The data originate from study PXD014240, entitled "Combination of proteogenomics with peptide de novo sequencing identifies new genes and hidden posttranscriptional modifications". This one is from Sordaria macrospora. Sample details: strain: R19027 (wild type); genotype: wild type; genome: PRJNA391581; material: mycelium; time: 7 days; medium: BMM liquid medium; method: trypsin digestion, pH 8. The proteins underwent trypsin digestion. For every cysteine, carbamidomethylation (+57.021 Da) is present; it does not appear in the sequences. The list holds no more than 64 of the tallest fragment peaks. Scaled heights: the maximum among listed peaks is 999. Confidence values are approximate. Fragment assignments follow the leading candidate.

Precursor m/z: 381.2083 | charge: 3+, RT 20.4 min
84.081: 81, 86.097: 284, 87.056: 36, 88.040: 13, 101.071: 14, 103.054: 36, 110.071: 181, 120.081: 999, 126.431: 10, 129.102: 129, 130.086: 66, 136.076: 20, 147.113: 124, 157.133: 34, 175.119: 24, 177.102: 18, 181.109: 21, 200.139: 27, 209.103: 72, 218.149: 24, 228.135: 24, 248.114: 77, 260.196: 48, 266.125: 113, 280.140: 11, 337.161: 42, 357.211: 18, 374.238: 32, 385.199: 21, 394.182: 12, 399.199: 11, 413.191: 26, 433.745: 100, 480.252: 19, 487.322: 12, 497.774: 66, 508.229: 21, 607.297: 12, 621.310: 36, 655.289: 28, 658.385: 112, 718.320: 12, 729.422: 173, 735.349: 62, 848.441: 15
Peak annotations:
* 84.08 = immonium K-NH3
* 86.10 = immonium L/I
* 87.06 = immonium N
* 110.07 = immonium H
* 120.08 = immonium F
* 129.10 = y1-H2O
* 130.09 = y1-NH3
* 147.11 = y1
* 177.10 = a2
* 181.11 = int(AH-CO)
* 200.14 = int(NL-CO)
* 209.10 = int(AH)
* 228.14 = int(NL)
* 260.20 = y2
* 266.13 = int(GAH)
* 280.14 = int(AHA)
* 337.16 = int(GAHA)
* 357.21 = y3-NH3
* 374.24 = y3
* 385.20 = a4
* 399.20 = int(GNLN)
* 413.19 = b4
* 433.75 = y8++
* 487.32 = y4
* 497.77 = y10++
* 655.29 = b7
* 658.39 = y6
* 729.42 = y7
Proposed sequence: FGAHAGNLNLK
Reliability: 99%
Modified residues: none
Chemical formula: C51H80N16O14
Theoretical neutral mass: 1140.6040 Da
Intensity explained: 87%
Cleavages seen: 8 of 10
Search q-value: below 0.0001
Source protein: Protein disulfide-isomerase (SMACR_00384, A0A8S8ZR77)
Residues: 287-297
Protein's organism: Sordaria macrospora
Cleavage: one end was not made by the enzyme